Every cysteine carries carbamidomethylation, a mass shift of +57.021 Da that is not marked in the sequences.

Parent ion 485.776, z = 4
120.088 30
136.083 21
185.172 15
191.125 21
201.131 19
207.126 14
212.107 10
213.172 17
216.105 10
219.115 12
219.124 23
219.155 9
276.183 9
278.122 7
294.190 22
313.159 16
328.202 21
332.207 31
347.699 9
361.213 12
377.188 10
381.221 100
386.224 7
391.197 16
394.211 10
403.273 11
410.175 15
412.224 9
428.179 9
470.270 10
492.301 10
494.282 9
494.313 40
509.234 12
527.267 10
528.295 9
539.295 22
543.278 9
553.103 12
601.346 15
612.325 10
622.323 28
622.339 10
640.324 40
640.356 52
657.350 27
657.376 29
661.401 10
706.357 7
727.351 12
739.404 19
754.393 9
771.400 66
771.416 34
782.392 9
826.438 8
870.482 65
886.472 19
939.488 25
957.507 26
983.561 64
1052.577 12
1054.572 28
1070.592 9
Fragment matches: 391.197 (internal-NYI), 428.179 (internal-DPNT), 601.346 (y10++), 622.323 (b6-H2O+), 640.324 (b6+), 657.350 (y5+), 739.404 (b7+), 771.400 (y6+), 870.482 (y7+), 886.472 (b8+), 939.488 (b9-H2O+), 957.507 (b9+), 983.561 (y8+), 1052.577 (b10-H2O+), 1054.572 (y9+), 1070.592 (b10+)
Proposed peptide: VLDPNTVFALVNYISFK
Confidence in the match: probable, 90%
Modified residues: none
Theoretical neutral mass: 1939.0455 Da
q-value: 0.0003
Source protein: Alpha-1-antiproteinase (SERPINA1, P34955)
Taxon: Bos taurus
Neutral mass: 1939.075 Da

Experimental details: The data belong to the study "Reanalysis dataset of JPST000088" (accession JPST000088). The sample was obtained from Homo sapiens. Enzymatic digestion was performed using trypsin. Data were collected on TripleTOF 5600.